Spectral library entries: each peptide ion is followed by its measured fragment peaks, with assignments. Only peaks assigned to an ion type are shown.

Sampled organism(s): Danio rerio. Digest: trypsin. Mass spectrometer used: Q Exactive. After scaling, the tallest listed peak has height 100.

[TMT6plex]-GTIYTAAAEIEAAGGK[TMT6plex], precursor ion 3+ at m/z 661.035
136.0760  58 imm. Y;
230.1704  95 intact tag;
243.1340  13 EI internal;
376.2765  88 y1;
433.2969  16 y2;
490.3194  100 y3;
501.3234  46 b3;
561.3564  18 y4;
664.3868  19 b4;
747.4241  16 b5-H2O;
765.4347  25 b5;
836.4687  51 b6;
907.5098  48 b7;
978.5461  21 b8
Match confidence: near certain